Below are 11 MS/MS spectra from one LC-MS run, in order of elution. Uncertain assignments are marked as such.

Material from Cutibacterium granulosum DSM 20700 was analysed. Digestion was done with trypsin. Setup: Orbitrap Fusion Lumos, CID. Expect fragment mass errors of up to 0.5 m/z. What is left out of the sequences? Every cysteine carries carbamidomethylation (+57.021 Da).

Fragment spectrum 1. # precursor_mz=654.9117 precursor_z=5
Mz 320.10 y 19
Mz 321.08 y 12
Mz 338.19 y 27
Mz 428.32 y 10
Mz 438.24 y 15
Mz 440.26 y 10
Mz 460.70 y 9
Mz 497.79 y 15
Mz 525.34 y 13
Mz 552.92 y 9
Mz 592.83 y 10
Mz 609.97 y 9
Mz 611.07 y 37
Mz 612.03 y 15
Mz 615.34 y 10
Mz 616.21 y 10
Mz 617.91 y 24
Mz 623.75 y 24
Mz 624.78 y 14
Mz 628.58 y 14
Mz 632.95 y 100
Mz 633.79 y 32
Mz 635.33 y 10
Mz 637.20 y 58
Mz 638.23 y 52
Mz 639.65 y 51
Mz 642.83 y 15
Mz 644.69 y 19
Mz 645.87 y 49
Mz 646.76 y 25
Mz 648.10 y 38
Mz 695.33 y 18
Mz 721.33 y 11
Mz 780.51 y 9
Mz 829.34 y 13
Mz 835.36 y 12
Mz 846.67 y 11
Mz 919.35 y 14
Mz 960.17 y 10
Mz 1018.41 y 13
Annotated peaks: b3-H2O or b7++ = 320.10; b3 = 338.19; y3-H2O = 428.32; b18+++ = 611.07; y11++ = 648.10; b8 = 695.33; y12++ = 721.33
Likeliest peptide: SLHGGADGVRPVKDESSHFDADATVEM(ox)DRR
Est. probability: 60%
Other candidates: something else [40%]

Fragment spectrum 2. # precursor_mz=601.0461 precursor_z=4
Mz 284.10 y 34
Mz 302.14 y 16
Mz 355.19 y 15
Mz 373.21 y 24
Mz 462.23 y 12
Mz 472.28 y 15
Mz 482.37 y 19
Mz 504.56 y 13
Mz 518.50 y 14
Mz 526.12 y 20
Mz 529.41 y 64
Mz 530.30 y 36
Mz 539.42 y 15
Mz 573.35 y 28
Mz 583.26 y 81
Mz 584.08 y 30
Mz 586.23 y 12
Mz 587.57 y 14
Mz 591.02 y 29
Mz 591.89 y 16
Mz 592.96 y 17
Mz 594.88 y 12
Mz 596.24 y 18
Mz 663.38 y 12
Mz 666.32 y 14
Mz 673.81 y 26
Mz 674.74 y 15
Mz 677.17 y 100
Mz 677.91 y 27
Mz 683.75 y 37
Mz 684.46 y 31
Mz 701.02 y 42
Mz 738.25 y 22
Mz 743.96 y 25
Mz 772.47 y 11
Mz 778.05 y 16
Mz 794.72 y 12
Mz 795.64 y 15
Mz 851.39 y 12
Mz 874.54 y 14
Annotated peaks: b3-H2O = 284.10; b3 = 302.14; b4-H2O = 355.19; b4 = 373.21; y8++ = 462.23; y4 = 472.28; b10++ = 518.50; y5 = 529.41; y15+++ = 583.26; y11++ = 591.02; y6 = 666.32; y18+++ = 677.17; y12++ = 683.75; y19+++ = 701.02
Likeliest peptide: ATEAPGKGWHWGAEAWHGSLPR
Est. probability: 90%
Modified residues: none
Bonds covered: 9 of 21
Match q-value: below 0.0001

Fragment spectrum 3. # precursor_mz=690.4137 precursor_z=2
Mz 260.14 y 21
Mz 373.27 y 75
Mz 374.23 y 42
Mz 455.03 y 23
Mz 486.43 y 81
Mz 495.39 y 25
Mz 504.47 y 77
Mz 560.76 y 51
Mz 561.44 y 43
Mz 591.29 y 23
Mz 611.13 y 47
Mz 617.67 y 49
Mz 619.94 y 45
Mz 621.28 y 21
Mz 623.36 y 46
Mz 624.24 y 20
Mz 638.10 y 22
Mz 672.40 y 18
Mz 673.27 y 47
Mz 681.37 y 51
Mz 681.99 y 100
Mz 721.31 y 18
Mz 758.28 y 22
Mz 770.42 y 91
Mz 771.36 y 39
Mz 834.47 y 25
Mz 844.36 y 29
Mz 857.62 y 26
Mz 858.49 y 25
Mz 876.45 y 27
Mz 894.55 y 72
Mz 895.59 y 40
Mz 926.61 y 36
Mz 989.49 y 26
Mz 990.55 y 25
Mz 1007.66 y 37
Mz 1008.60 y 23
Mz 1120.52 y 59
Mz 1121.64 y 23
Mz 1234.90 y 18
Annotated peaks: y2 = 260.14; y3 = 373.27; y4 = 486.43; b8++ = 504.47; b10++ = 617.67; precursor-H2O++ = 681.37; b7-H2O = 876.45; b7 = 894.55; b7 iso1 = 895.59; b8-H2O = 989.49; b8 = 1007.66; b8 iso1 = 1008.60; b9 = 1120.52; b9 iso1 = 1121.64
Likeliest peptide: HQRPLFDILLK
Est. probability: 90%
Modified residues: none
Bonds covered: 4 of 10
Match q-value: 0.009
Protein match: UbiD family decarboxylase (H641_01473, U1GJ90)
Protein's organism: Cutibacterium granulosum

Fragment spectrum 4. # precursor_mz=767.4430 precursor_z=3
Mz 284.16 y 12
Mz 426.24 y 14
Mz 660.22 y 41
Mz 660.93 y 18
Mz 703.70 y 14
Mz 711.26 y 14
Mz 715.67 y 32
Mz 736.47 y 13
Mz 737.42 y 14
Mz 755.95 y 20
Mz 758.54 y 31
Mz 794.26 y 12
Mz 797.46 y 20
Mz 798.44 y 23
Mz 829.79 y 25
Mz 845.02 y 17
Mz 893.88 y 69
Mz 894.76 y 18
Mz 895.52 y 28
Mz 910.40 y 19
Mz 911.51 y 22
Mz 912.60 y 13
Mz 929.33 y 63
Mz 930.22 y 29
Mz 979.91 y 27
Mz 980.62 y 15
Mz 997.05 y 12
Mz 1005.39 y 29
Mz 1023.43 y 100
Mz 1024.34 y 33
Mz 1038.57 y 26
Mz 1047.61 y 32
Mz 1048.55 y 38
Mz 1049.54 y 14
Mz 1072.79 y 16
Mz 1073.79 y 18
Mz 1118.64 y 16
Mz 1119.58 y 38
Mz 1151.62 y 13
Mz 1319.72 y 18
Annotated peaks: b5-H2O = 426.24; y20+++ = 715.67; y14++ = 794.26; b16++ = 797.46; y15++ = 829.79; y16++ = 893.88; y17++ = 929.33; y18++ = 979.91; y19++ = 1023.43; y20++ = 1072.79
Likeliest peptide: GVVSTAQAQLVLIDTPGLHKPR
Est. probability: 90%
Modified residues: none
Bonds covered: 8 of 21
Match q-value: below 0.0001
Protein match: GTPase Era (era, U1GP68)
Protein's organism: Cutibacterium granulosum

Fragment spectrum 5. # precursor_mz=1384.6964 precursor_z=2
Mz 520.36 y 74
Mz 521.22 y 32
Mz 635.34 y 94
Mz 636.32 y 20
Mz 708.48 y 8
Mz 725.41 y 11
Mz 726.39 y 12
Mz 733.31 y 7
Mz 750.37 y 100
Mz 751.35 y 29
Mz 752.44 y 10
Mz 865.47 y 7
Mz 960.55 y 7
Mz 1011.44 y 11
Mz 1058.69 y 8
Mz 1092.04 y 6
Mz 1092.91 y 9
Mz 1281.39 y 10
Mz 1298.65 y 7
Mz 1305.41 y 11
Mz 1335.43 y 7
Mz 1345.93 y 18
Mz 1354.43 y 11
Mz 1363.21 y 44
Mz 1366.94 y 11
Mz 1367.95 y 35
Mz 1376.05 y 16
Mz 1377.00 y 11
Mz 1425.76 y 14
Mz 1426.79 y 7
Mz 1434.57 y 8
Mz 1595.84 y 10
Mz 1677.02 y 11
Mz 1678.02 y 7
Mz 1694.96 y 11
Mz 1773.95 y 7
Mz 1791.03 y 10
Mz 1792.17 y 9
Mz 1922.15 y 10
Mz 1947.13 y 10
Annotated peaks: y4 = 520.36; y4 iso1 = 521.22; y5 = 635.34; y5 iso1 = 636.32; b7-NH3 = 708.48; b7 = 725.41; y6-NH3 = 733.31; y6 = 750.37; y6 iso1 = 751.35; y7 = 865.47; y8-H2O = 960.55; b20-H2O++ = 1058.69; precursor-H2O++ = 1376.05; y12 = 1425.76; y12 iso1 = 1426.79; y14 = 1595.84; b16 = 1677.02; b16 iso1 = 1678.02; b17-NH3 = 1773.95; b17 = 1791.03; b17 iso1 = 1792.17; y17 = 1947.13
Likeliest peptide: TGQPANRPHTLAVGLYNLDDDMLTR
Est. probability: 90%
Modified residues: none
Bonds covered: 10 of 24
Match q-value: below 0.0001

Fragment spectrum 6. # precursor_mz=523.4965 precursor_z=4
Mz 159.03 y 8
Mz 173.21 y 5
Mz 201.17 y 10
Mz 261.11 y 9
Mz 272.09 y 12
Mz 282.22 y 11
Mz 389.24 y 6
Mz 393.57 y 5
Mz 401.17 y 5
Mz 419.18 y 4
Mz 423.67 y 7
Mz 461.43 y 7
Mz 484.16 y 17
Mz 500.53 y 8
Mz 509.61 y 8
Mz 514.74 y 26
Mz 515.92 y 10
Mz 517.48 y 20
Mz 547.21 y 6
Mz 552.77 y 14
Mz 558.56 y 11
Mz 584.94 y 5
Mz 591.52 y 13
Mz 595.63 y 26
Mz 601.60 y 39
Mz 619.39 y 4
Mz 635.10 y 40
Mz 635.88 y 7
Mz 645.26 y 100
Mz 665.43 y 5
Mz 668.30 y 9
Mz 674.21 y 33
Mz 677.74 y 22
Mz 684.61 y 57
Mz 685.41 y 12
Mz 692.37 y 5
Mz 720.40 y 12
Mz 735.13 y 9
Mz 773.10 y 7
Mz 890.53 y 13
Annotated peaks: b2 = 159.03; b3-H2O = 272.09; y3 = 389.24; b4-H2O = 401.17; b4 = 419.18; y10+++ = 423.67; b5 = 547.21; y13+++ = 558.56; b10++ or y14-H2O+++ = 595.63; y14+++ = 601.60; y10++ = 635.10; y15+++ = 645.26; y16+++ = 674.21; b6-H2O = 692.37; y12++ = 773.10
Likeliest peptide: ASMEQYLDDHDIFHITR
Est. probability: 99%
Modified residues: none
Bonds covered: 7 of 16
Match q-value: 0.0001
Protein match: Aminopeptidase N (L860_00670, A0A9X5R3L7)
Protein's organism: Cutibacterium granulosum

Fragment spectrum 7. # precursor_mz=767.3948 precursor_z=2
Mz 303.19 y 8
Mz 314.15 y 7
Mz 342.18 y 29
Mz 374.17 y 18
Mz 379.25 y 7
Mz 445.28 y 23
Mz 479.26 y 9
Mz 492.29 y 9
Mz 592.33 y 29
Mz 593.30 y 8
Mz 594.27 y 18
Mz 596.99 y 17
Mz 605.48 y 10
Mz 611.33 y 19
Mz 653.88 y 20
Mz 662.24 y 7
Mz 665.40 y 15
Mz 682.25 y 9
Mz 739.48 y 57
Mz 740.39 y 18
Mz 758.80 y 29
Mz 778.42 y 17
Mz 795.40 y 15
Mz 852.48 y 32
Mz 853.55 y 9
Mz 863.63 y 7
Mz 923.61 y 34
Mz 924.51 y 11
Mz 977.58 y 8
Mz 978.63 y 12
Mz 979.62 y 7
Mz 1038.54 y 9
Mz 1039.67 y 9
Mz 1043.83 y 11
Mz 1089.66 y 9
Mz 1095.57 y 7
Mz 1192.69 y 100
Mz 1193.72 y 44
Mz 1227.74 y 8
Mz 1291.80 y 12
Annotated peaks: y3 = 303.19; a4 = 314.15; b4 = 342.18; y4 = 374.17; y5 = 445.28; b6-NH3 = 479.26; y6 = 592.33; b7-NH3 = 594.27; y12++ = 596.99; b7 = 611.33; y13++ = 653.88; b8-NH3 = 665.40; b8 = 682.25; y7 = 739.48; y7 iso1 = 740.39; b9-NH3 = 778.42; b9 = 795.40; y8 = 852.48; y8 iso1 = 853.55; y9 = 923.61; y10 = 1038.54; b11 = 1089.66; y11 = 1095.57; y12 = 1192.69; y12 iso1 = 1193.72
Likeliest peptide: VGANPGDAIFFAAGAR
Est. probability: 99%
Modified residues: none
Bonds covered: 11 of 15
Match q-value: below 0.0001
Protein match: Aspartate--tRNA(Asp/Asn) ligase (aspS, U1FEL5)
Protein's organism: Cutibacterium granulosum

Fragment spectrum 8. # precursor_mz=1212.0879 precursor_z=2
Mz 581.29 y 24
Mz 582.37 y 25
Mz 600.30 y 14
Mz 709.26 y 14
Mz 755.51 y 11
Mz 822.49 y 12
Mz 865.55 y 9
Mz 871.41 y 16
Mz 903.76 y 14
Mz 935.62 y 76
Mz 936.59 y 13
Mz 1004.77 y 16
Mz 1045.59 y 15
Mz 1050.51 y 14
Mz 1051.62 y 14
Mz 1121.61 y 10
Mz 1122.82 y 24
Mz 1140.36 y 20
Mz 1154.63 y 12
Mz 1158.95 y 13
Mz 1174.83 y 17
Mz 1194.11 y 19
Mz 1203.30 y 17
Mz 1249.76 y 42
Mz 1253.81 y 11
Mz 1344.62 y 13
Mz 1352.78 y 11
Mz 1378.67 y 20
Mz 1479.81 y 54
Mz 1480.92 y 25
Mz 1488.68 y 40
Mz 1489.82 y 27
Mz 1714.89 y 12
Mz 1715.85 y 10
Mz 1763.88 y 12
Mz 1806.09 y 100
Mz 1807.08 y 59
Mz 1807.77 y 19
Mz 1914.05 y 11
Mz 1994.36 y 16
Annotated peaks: y5 = 581.29; b7-H2O = 600.30; y6 = 709.26; y7 = 822.49; y16++ = 903.76; y8 = 935.62; y8 iso1 = 936.59; b11 = 1045.59; y9 = 1050.51; y10 = 1121.61; y21++ = 1140.36; b12 = 1174.83; precursor-H2O++ = 1203.30; y11 = 1249.76; y12 = 1378.67; y13 = 1479.81; y13 iso1 = 1480.92; b15 = 1488.68; b15 iso1 = 1489.82; b17 = 1714.89; b17 iso1 = 1715.85; y16 = 1806.09; y16 iso1 = 1807.08; b19 = 1914.05
Likeliest peptide: SGPSTGMPTKTEQADLLQAMFGR
Est. probability: 99%
Modified residues: none
Bonds covered: 12 of 22
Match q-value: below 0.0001

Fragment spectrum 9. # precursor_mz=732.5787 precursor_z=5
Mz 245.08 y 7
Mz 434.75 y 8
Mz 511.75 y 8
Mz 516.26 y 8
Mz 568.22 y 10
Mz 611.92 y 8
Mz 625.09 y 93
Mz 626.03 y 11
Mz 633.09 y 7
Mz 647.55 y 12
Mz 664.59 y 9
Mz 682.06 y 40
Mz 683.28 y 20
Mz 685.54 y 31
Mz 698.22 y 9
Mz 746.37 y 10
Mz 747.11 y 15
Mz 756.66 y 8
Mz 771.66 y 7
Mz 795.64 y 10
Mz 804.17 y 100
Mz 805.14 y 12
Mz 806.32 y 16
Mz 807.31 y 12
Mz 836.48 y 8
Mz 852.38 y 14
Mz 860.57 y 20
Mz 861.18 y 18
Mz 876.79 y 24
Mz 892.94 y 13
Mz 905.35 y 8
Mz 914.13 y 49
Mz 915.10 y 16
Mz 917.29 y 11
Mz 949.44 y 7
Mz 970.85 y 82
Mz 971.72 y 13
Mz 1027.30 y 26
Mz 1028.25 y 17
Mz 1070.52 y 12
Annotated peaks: y10++ = 511.75; y5 = 516.26; y12++ = 625.09; b20+++ = 647.55; y13++ = 682.06; b14++ = 685.54; y14++ = 746.37; y15++ = 804.17; b17++ = 806.32; b19++ = 914.13; b20++ = 970.85; b21++ = 1027.30
Likeliest peptide: GVPSDTAHIIAGHLVAASELIDENPELANAHAQAAR
Est. probability: 90%
Modified residues: none
Bonds covered: 10 of 35
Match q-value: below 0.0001

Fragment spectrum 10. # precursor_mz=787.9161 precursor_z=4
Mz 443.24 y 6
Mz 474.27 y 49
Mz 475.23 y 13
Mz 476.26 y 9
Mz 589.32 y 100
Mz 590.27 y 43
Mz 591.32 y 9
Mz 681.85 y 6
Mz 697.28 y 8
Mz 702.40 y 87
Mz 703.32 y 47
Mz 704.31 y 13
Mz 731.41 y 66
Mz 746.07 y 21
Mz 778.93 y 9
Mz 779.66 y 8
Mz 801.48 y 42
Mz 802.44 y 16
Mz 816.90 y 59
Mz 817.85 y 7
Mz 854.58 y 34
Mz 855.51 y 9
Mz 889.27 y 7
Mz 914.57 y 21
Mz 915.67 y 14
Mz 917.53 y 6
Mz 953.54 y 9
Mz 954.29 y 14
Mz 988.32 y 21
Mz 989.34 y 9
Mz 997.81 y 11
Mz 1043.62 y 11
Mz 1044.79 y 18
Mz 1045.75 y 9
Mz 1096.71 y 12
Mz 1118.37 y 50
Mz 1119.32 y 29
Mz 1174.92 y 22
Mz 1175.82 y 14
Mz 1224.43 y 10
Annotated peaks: y4 = 474.27; y4 iso1 = 475.23; y5 = 589.32; y5 iso1 = 590.27; y6 = 702.40; y6 iso1 = 703.32; y7 = 801.48; y7 iso1 = 802.44; b16++ = 889.27; y8 = 914.57; y8 iso1 = 915.67; y24+++ = 917.53; b17++ = 953.54; y9 = 1043.62; b19-H2O++ = 1044.79; b20++ = 1118.37; b21++ = 1174.92; b22++ = 1224.43
Likeliest peptide: ALVDLQQTVDELNHSLESIELVLDPETK
Est. probability: 90%
Modified residues: none
Bonds covered: 9 of 27
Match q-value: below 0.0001
Protein match: Peptide chain release factor 2 (prfB, A0A9X5LTY6)
Protein's organism: Cutibacterium granulosum

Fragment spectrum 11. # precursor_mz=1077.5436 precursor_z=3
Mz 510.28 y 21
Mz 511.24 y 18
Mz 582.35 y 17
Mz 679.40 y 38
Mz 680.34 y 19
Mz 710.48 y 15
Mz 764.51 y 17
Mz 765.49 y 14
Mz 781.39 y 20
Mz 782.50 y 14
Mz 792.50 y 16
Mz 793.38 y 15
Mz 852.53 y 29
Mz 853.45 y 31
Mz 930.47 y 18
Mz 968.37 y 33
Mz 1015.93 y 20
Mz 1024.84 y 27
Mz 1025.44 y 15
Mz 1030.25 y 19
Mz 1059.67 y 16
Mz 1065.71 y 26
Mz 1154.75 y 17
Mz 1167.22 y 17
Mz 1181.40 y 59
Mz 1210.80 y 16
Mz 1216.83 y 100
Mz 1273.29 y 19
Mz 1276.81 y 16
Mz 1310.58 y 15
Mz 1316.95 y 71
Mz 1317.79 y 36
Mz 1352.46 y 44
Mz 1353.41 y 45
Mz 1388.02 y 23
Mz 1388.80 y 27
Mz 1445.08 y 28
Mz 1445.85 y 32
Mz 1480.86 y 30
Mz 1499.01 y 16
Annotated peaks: b6-H2O = 510.28; b7-NH3 = 582.35; b9-H2O = 781.39; b10-H2O = 852.53; b10-NH3 = 853.45; y8-H2O = 930.47; y17++ = 968.37; y18++ or y29+++ = 1024.84; y21++ = 1181.40; y22++ = 1216.83; y23++ = 1273.29; y24++ = 1316.95; y25++ = 1352.46; y26++ = 1388.02; y27++ = 1445.08; b16 = 1499.01
Likeliest peptide: SALANAASIASLLLTTETLVVDKPDDEDDDK
Est. probability: 90%
Modified residues: none
Bonds covered: 9 of 30
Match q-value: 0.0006
Protein match: Chaperonin GroEL (groEL, A0A9X5R4R2)
Protein's organism: Cutibacterium granulosum